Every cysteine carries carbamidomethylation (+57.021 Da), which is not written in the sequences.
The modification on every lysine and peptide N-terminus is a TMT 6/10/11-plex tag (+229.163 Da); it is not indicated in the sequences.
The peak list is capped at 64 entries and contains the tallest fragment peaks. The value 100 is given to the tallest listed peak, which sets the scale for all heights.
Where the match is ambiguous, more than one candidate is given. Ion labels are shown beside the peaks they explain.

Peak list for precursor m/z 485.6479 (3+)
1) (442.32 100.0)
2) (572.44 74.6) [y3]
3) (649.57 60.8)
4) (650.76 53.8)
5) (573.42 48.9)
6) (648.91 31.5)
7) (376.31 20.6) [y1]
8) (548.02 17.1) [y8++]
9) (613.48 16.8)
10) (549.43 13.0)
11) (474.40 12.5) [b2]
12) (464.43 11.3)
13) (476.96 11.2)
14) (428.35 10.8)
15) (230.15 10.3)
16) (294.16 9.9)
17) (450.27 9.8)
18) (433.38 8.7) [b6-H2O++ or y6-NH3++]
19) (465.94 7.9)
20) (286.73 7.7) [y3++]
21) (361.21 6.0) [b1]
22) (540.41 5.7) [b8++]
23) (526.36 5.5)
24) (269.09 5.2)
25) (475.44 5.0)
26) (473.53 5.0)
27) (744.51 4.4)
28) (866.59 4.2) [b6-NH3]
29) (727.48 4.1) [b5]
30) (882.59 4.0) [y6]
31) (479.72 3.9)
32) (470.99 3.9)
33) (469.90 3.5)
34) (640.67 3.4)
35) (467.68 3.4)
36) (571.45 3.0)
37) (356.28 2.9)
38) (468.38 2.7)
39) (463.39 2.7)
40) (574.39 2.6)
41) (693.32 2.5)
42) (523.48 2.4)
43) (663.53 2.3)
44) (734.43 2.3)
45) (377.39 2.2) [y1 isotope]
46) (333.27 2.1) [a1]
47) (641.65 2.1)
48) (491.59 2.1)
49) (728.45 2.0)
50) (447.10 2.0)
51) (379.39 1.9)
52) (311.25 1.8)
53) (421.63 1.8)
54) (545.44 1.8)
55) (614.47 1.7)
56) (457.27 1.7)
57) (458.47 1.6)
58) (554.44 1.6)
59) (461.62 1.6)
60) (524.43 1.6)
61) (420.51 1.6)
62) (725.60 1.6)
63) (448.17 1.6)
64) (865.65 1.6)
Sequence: MLVPGRPVK - very strong, 99%
PTMs: only the fixed ones
Calculated mass: 1453.9209 Da
Precursor mass error: +0.7 ppm
Matched intensity: 26%
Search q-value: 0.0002
Organism: Homo sapiens
Order not shown by the fragments: P4-G5, P7-V8

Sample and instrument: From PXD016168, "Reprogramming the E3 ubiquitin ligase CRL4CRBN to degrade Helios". The sample comes from Homo sapiens. Sample conditions: run type: fraction series; strain: Jurkat; material: cells; health: T-cell acute lymphoblastic leukemia cell line; time: 4 hours; tmt channels: vehicle (DMSO) x3, ALV1 1 µM, ALV2 1 µM; fraction: 20. Peptides were generated by digestion with trypsin. Mass spectrometer Orbitrap Fusion Lumos, fragmentation CID. Fragments were measured at unit resolution, so match them within 0.5 m/z.